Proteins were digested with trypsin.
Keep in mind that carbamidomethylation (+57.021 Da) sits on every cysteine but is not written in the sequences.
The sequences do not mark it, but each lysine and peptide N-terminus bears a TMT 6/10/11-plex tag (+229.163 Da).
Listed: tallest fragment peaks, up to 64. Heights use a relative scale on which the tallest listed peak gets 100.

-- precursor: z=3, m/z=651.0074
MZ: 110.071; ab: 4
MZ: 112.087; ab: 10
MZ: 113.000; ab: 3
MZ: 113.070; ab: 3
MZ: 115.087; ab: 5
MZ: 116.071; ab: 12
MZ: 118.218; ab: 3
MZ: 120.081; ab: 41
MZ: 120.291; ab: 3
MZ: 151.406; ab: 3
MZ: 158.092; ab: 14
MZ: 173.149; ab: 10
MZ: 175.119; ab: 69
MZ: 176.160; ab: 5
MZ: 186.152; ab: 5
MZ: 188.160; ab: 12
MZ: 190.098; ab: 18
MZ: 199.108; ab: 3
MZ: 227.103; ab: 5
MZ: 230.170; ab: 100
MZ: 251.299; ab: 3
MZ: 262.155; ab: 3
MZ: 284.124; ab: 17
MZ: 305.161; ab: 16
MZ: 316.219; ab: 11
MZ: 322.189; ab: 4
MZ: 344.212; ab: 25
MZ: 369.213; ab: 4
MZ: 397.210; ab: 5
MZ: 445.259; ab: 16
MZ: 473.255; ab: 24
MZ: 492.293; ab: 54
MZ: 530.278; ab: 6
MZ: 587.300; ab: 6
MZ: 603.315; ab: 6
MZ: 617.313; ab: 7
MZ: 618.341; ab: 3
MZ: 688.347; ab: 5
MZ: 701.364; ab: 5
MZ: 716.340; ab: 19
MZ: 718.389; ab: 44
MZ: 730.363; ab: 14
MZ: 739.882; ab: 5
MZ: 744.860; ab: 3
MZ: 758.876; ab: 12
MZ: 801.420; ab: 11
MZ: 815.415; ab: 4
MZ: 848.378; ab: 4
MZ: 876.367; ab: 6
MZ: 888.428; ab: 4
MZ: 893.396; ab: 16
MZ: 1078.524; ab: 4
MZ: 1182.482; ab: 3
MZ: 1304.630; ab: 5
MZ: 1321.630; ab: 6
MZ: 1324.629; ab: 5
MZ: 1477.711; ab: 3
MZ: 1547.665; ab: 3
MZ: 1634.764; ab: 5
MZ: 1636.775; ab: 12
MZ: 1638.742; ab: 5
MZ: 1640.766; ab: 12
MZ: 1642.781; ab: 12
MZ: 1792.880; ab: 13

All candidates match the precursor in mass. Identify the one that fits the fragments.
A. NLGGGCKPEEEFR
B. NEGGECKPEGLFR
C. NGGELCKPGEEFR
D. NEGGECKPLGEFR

Selected: B, NEGGECKPEGLFR. Matches among the b and y ions: 4 for A, 16 for B, 5 for C and 13 for D.

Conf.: 0.99
Matched peaks: 175.12 [y1 +R]; 322.19 [y2 +F]; 492.29 [y4 +GL]; 718.39 [y6 +PE]; 618.34 [y8^2+ +CK]; 739.88 [y11^2+ +GGE]; 344.21 [b1 +N]; 473.26 [b2 +E]; 530.28 [b3 +G]; 587.30 [b4 +G]; 716.34 [b5 +E]; 876.37 [b6 +C]; 617.31 [b7^2+ +K]; 730.36 [b9^2+ +PE]; 758.88 [b10^2+ +G]; 815.42 [b11^2+ +L]; 158.09 [y1-NH3]; 305.16 [y2-NH3]; 701.36 [y6-NH3]; 316.22 [a1]; 445.26 [a2]; 688.35 [a5]; 848.38 [a6]; 199.11 [PE-CO internal]; 227.10 [PE internal]; 284.12 [PEG internal]; 397.21 [PEGL internal]; 112.09 [R-NH3 immonium]; 120.08 [F immonium]; 230.17 [intact tag]